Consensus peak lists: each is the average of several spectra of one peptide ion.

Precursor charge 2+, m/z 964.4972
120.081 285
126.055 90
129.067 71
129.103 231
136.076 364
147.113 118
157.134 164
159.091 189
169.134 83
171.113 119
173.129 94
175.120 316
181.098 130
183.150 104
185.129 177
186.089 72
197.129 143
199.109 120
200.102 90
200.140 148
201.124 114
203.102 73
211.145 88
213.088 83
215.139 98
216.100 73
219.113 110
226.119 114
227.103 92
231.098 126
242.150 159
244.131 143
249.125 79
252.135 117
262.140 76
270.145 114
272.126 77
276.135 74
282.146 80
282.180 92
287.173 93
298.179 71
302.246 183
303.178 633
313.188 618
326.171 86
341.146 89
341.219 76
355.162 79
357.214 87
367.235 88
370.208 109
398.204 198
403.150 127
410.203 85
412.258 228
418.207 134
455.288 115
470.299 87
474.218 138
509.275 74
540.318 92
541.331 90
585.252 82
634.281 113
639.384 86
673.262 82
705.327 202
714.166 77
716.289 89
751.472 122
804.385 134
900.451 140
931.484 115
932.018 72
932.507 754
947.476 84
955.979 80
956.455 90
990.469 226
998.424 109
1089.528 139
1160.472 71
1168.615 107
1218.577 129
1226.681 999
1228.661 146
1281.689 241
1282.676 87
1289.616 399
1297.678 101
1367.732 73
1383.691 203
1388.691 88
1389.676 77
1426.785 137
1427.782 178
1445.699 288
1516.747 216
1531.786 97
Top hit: ALQVAGVAEVWVATDDQR
Confidence: very strong
Identified fragments:
- y2, 303.178
- b3, 313.188
- y11, 1289.616
- y1, 175.120
- y13, 1445.699
- b4, 412.258
- y8, 990.469
- y14, 1516.747
- y6, 705.327
- Imm-W, 159.091
- b2, 185.129
- a2, 157.134
- y9, 1089.528
- y7, 804.385
- y3, 418.207
- y10, 1218.577
- internal-ATDD, 403.150
- y5, 634.281
- b6, 540.318
- y12, 1388.691
- b7, 639.384
- p-NH3 2+, 955.979
- y12 13C, 1389.676
- internal-LQV, 341.219

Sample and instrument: The sample derives from Escherichia coli. Fragmentation method: HCD.